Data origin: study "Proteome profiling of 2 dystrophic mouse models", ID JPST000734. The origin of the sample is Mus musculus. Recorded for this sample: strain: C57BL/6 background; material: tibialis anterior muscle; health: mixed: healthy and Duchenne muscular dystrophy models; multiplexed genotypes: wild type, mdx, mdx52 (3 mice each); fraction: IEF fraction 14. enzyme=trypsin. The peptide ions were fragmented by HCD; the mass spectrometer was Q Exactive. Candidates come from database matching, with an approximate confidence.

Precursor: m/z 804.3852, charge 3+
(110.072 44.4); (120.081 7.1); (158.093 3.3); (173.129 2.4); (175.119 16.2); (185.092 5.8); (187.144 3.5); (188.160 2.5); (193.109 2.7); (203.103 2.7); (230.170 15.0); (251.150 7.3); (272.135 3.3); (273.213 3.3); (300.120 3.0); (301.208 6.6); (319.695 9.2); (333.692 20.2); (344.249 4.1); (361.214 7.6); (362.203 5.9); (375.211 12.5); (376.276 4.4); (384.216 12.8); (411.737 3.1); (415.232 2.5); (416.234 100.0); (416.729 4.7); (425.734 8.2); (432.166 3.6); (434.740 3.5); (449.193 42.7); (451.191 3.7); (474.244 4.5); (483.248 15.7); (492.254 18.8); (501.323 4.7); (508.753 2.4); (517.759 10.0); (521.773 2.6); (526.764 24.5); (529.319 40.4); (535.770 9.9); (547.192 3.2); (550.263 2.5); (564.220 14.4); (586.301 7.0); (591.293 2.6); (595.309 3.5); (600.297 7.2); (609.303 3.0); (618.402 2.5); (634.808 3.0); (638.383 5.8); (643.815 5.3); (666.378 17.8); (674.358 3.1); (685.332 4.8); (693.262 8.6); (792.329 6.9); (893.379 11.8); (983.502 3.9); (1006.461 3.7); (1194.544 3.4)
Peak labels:
| m/z | ion |
|---|---|
| 110.072 | imm. H |
| 120.081 | imm. F |
| 158.093 | y1-NH3 |
| 175.119 | y1 |
| 185.092 | internal TT-H2O |
| 203.103 | internal TT |
| 230.170 | whole tag |
| 251.150 | internal IH |
| 272.135 | y2-NH3 |
| 273.213 | a1 |
| 301.208 | b1 |
| 333.692 | b4 2+ |
| 375.211 | b5-H2O 2+ |
| 384.216 | b5 2+ |
| 416.234 | b2 |
| 425.734 | b6-H2O 2+ |
| 432.166 | y3-NH3 |
| 434.740 | b6 2+ |
| 449.193 | y3 |
| 483.248 | b7-H2O 2+ |
| 492.254 | b7 2+ |
| 501.323 | a3 |
| 526.764 | b8-H2O 2+ |
| 529.319 | b3 |
| 535.770 | b8 2+ |
| 547.192 | y4-NH3 |
| 564.220 | y4 |
| 600.297 | b9-H2O 2+ |
| 609.303 | b9 2+ |
| 638.383 | a4 |
| 643.815 | b10-H2O 2+ |
| 666.378 | b4 |
| 693.262 | y5 |
| 792.329 | y6 |
| 893.379 | y7 |
| 983.502 | b7 |
| 1006.461 | y8 |
| 1194.544 | y10 |
Putative IDs:
1. [TMT6plex]-ADIHTTDSFSTLTVEN[Deamidated]C[Carbamidomethyl]NR	0.98
Modified residues: a TMT 6/10/11-plex tag on the N-terminus, deamidation on N16 and carbamidomethylation on C17
Chemical formula: C97[13C]4H160N27[15N]O38S
Theoretical neutral mass: 2410.1274 Da
Mass error: +2.7 ppm
Matched intensity: 83%
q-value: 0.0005
Source protein: Titin (Ttn, A2ASS6)
Position in protein: 30191-30209
Taxon: Mus musculus